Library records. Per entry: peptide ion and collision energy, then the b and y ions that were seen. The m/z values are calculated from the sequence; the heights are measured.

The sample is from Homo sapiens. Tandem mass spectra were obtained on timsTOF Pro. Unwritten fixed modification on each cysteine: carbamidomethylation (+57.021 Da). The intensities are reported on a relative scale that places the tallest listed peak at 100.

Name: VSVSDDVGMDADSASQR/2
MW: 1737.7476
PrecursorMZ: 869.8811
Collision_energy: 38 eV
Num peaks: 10
373.208 62 b4
390.210 76 y3
548.279 72 y5
603.262 100 b6
702.330 24 b7
734.343 49 y7
849.370 100 y8
1037.432 66 y10
1136.500 70 y11
1366.554 61 y13

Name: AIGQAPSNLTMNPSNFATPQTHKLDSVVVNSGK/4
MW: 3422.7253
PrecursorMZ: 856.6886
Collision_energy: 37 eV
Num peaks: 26
291.166 33 y3
370.208 32 b4
405.209 45 y4
441.246 45 b5
504.278 18 y5
573.330 54 y11^2
603.346 53 y6
641.859 42 y12^2
692.383 46 y13^2
702.414 32 y7
739.373 100 b8
756.412 67 y14^2
804.939 47 y15^2
852.457 31 b9
855.463 45 y16^2
890.981 47 y17^2
953.505 13 b10
964.515 36 y18^2
1017.557 26 y10
1021.537 38 y19^2
1084.546 28 b11
1113.579 21 y21^2
1145.652 26 y11
1170.601 26 y22^2
1236.121 54 y23^2
1286.645 26 y24^2

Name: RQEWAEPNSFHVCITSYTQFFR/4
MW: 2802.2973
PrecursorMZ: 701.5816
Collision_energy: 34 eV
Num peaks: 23
322.187 29 y2
349.685 36 y5^2
400.688 58 b6^2
414.210 13 b3
469.256 36 y3
597.314 74 y4
600.289 8 b4
623.286 46 b10^2
671.326 69 b5
691.815 70 b11^2
698.362 100 y5
800.369 37 b6
821.365 55 b13^2
861.425 54 y6
877.907 64 b14^2
896.927 53 y14^2
948.457 43 y7
953.949 73 y15^2
971.947 51 b16^2
1002.475 43 y16^2
1049.505 32 y8
1098.496 18 b9
1245.565 15 b10

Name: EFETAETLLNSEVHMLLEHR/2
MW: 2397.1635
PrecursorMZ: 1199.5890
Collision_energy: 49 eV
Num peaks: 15
277.118 63 b2
312.178 73 y2
406.161 42 b3
441.220 100 y3
554.305 30 y4
578.246 54 b5
667.389 65 y5
707.288 39 b6
798.429 79 y6
808.336 56 b7
935.488 39 y7
1034.504 29 b9
1034.556 56 y8
1163.599 8 y9
1364.674 40 y11